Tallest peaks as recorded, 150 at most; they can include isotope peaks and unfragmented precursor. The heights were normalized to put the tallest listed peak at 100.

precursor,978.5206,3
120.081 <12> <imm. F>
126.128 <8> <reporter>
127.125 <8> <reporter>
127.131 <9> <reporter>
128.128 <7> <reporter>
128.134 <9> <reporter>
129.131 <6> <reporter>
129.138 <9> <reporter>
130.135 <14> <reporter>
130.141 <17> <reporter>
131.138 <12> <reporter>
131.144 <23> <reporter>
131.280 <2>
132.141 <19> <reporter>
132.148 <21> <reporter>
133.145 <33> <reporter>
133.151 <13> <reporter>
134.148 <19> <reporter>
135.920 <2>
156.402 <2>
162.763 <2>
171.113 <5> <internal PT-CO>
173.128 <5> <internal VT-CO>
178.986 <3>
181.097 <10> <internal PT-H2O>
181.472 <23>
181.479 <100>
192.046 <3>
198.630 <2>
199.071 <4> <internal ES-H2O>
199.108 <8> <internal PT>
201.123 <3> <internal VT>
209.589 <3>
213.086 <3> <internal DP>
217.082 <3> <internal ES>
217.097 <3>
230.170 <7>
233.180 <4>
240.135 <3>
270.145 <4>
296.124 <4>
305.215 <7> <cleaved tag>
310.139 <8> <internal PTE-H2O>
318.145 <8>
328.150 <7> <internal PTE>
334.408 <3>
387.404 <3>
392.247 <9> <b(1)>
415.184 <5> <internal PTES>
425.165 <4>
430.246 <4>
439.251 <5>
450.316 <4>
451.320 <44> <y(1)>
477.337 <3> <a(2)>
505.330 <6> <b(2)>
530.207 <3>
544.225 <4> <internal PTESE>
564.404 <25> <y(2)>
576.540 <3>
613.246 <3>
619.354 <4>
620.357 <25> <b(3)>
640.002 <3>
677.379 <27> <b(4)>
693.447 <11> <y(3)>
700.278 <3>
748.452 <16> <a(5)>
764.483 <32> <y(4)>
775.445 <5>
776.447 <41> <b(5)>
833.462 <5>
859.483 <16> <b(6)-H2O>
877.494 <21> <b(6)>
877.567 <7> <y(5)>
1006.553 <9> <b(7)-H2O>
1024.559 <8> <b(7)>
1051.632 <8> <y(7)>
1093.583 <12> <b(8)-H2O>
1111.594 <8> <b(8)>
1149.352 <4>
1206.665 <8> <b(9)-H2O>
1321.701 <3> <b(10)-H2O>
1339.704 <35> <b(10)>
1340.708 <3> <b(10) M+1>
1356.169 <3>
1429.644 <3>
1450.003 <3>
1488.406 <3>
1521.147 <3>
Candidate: [+304.2071]-SLDGVTFSLDPTESESSIAELK[+304.2071] [99%]
Modified residues: a TMTpro tag on the N-terminus and a TMTpro tag on K22
Chemical formula: C116[13C]14H211N25[15N]4O46
Monoisotopic mass: 2932.5414 Da
Share of listed intensity explained: 74%
From protein: Dystonin (Dst, Q91ZU6)
Protein positions: 4908-4929
Cleavage: one end was not made by the enzyme

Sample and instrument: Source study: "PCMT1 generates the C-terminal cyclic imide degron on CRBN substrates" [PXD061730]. The study's record names Homo sapiens and Mus musculus. Conditions of this sample: run type: fraction series; material: hippocampus; tmt channels: wild type and Crbn knockout mice (4 each); fraction: 4. Protease: trypsin. MS instrument: Orbitrap Eclipse | fragmentation: HCD.